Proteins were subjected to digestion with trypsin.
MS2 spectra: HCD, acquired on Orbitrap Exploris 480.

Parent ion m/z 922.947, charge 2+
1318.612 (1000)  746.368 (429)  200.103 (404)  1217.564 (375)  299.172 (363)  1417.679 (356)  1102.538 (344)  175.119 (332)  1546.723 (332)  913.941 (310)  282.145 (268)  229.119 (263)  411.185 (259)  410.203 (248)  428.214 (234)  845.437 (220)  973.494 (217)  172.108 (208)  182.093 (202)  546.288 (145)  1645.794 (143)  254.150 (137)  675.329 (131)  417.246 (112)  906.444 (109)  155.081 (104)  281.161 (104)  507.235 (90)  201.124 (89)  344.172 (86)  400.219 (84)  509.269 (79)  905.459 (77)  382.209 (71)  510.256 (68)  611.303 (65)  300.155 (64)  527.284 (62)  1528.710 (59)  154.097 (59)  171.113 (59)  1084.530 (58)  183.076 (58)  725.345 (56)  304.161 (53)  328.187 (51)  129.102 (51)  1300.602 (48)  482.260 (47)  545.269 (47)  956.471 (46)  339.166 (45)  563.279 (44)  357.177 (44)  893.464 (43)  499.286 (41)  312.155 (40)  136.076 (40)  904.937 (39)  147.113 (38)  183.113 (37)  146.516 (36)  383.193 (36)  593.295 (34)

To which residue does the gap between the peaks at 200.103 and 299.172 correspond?
Gap: 99.069 | Match: valine (V) | Residue mass: 99.068

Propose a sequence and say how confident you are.
QAVEVTDEQVAEELER (0.99)

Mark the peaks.
m/z 171.113: internal-AV
m/z 172.108: a(2)
m/z 175.119: y(1)
m/z 182.093: b(2)-H2O
m/z 183.076: b(2)-NH3
m/z 183.113: internal-VT-H2O
m/z 200.103: b(2)
m/z 201.124: internal-VT
m/z 229.119: internal-VE
m/z 281.161: b(3)-H2O
m/z 282.145: b(3)-NH3
m/z 299.172: b(3)
m/z 300.155: internal-AVE
m/z 304.161: y(2)
m/z 328.187: internal-VEV
m/z 339.166: internal-EQV-H2O
m/z 357.177: internal-EQV
m/z 400.219: y(3)-NH3
m/z 410.203: b(4)-H2O
m/z 411.185: b(4)-NH3
m/z 417.246: y(3)
m/z 428.214: b(4)
m/z 499.286: a(5)
m/z 509.269: b(5)-H2O
m/z 510.256: b(5)-NH3
m/z 527.284: b(5)
m/z 546.288: y(4)
m/z 611.303: b(6)-NH3
m/z 675.329: y(5)
m/z 725.345: b(7)-H2O
m/z 746.368: y(6)
m/z 845.437: y(7)
m/z 913.941: parent-H2O²⁺
m/z 956.471: y(8)-NH3
m/z 973.494: y(8)
m/z 1084.530: y(9)-H2O
m/z 1102.538: y(9)
m/z 1217.564: y(10)
m/z 1300.602: y(11)-H2O
m/z 1318.612: y(11)
m/z 1417.679: y(12)
m/z 1528.710: y(13)-H2O
m/z 1546.723: y(13)
m/z 1645.794: y(14)